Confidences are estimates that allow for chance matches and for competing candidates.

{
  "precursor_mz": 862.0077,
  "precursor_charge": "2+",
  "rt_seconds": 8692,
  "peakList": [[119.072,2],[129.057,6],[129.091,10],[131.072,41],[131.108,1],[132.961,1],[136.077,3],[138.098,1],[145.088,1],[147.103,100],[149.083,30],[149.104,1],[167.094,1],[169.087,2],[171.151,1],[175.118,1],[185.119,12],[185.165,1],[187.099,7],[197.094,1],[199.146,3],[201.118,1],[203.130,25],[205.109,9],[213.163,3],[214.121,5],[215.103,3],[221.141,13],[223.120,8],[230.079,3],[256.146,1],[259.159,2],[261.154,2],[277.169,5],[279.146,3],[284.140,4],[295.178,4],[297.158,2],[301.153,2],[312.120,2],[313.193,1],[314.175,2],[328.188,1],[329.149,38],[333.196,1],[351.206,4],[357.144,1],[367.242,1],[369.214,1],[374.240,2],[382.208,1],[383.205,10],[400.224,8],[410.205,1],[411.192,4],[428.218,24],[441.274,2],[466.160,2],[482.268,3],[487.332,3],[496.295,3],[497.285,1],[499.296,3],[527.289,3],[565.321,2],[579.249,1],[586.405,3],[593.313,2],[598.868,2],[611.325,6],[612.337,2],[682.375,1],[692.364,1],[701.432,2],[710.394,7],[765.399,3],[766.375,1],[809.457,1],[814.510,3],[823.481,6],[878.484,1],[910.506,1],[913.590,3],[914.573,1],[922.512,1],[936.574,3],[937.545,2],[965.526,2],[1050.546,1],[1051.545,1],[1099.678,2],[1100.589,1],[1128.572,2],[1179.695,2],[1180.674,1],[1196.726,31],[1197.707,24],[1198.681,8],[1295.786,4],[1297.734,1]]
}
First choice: VNDVVPWVLDVILNK (prob. 99%)
Modifications: none
Formula: C81H131N19O22
Calculated monoisotopic mass: 1721.9716 Da
Matched intensity: 30%
Cleavages seen: 12 of 14
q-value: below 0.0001
From protein: Proteasome adapter and scaffold protein ECM29 (ECPAS, Q5VYK3)
Protein's organism: Homo sapiens
Order not shown by the fragments: V1-N2, N14-K15
Fragment assignments: y2 +NK = 261.15, y3 +L = 374.24, y4 +I = 487.33, y5 +V = 586.41, y6 +D = 701.43, y7 +L = 814.51, y8 +V = 913.59, y9 +W = 1099.68, y10 +P = 1196.73, y10++ = 598.87, y11 +V = 1295.79, b2 +VN = 214.12, b3 +D = 329.15, b4 +V = 428.22, b5 +V = 527.29, y10-NH3 = 1179.70, b2-NH3 = 197.09, b3-NH3 = 312.12, b4-H2O = 410.21, b4-NH3 = 411.19, a3 = 301.15, a4 = 400.22, a5 = 499.30, DVV internal = 314.18, VLD internal = 328.19, LDVI internal = 441.27, PWVL internal = 496.30, PWVLD internal = 611.33, PWVLDV internal = 710.39

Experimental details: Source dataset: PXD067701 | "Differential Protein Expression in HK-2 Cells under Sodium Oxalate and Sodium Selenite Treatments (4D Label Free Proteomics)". Taxon: Homo sapiens. enzyme=trypsin. Mass spectrometer: Q Exactive. Fragmentation method: HCD.